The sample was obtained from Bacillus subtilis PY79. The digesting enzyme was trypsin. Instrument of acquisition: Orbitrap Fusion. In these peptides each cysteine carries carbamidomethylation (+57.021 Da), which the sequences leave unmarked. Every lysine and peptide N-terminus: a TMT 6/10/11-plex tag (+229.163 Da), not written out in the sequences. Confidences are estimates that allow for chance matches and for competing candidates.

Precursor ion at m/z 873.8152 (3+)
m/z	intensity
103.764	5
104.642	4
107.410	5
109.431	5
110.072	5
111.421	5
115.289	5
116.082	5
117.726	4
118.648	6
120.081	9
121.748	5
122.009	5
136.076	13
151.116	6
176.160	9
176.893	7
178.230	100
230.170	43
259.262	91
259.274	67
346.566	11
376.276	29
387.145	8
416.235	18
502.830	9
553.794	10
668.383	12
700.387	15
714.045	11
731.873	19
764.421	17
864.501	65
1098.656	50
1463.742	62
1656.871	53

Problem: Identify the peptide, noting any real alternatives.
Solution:
1) GELPKDWDQEVPVYEK - 99%

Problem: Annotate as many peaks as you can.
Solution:
136.076	imm(Y)
230.170	tag ion
376.276	y1
416.235	b2
668.383	y3
700.387	b8^2
764.421	b9^2
864.501	y5
1098.656	b6
1656.871	b10

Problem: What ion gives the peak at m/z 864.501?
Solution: The signal at m/z 864.501 corresponds to y5, namely the last 5 residues (PVYEK), charge 1+.

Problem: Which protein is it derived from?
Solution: Transketolase (tkt, P45694), residues 335 to 350.

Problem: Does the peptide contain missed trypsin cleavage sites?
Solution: Number missed: 1, directly after K5.

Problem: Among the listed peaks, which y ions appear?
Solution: y1, y3 and y5.